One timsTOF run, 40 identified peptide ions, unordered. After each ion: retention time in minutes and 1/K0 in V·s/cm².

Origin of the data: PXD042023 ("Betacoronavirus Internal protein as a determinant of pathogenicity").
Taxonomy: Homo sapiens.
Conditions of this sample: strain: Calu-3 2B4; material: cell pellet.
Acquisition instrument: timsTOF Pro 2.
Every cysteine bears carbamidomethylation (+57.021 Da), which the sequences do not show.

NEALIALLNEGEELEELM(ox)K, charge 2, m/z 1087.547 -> 1/K0 1.303, RT 53.4 min
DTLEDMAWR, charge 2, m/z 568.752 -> 1/K0 0.858, RT 37.8 min
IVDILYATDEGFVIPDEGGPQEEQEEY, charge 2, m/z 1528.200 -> 1/K0 1.417, RT 54.3 min
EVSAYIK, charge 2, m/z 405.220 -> 1/K0 0.758, RT 18.0 min
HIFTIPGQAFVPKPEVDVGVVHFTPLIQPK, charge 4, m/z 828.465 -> 1/K0 1.149, RT 48.6 min
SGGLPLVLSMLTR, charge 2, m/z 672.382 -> 1/K0 0.965, RT 46.1 min
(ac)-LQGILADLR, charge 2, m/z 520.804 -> 1/K0 0.854, RT 20.3 min
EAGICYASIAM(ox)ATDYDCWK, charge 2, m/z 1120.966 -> 1/K0 1.239, RT 44.1 min
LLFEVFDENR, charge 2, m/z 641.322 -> 1/K0 0.924, RT 45.5 min
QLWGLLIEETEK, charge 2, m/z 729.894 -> 1/K0 1.024, RT 47.6 min
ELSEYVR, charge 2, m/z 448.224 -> 1/K0 0.792, RT 20.6 min
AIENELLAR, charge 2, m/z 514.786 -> 1/K0 0.840, RT 29.3 min
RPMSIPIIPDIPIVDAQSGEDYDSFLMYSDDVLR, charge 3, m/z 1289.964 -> 1/K0 1.165, RT 56.3 min
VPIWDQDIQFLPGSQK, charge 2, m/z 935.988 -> 1/K0 1.136, RT 47.9 min
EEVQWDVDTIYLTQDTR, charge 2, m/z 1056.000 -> 1/K0 1.186, RT 45.5 min
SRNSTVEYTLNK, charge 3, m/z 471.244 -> 1/K0 0.757, RT 31.5 min
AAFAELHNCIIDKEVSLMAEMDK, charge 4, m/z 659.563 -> 1/K0 0.888, RT 47.3 min
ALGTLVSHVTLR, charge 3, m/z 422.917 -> 1/K0 0.773, RT 32.9 min
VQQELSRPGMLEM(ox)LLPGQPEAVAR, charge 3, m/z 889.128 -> 1/K0 1.037, RT 42.7 min
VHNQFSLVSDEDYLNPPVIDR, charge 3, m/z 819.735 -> 1/K0 0.977, RT 43.5 min
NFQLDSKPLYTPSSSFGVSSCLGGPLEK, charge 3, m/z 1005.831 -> 1/K0 1.056, RT 44.6 min
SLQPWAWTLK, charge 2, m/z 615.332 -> 1/K0 0.906, RT 44.3 min
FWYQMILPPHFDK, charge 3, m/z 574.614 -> 1/K0 0.840, RT 47.4 min
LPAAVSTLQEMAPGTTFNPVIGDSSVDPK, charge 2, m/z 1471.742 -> 1/K0 1.404, RT 49.5 min
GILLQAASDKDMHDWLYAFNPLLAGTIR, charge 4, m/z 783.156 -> 1/K0 0.994, RT 54.5 min
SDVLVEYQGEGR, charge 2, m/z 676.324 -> 1/K0 0.939, RT 26.8 min
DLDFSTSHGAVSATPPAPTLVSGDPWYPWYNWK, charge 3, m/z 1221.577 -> 1/K0 1.125, RT 52.9 min
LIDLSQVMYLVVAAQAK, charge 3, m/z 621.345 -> 1/K0 0.896, RT 57.5 min
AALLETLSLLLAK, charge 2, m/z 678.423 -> 1/K0 1.036, RT 56.1 min
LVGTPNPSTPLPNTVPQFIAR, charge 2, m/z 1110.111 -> 1/K0 1.243, RT 44.7 min
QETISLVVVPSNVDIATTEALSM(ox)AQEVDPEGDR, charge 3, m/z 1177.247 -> 1/K0 1.150, RT 55.8 min
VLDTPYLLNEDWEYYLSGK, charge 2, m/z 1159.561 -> 1/K0 1.263, RT 53.3 min
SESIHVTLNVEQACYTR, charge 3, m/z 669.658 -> 1/K0 0.863, RT 33.4 min
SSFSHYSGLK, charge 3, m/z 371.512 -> 1/K0 0.717, RT 16.0 min
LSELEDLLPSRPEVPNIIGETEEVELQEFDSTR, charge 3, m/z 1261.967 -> 1/K0 1.187, RT 54.2 min
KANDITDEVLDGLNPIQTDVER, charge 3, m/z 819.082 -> 1/K0 0.952, RT 46.0 min
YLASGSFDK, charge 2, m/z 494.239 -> 1/K0 0.821, RT 20.3 min
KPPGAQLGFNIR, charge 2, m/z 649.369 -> 1/K0 0.937, RT 27.9 min
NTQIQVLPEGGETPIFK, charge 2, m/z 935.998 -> 1/K0 1.138, RT 42.5 min
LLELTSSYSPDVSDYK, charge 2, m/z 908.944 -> 1/K0 1.105, RT 40.5 min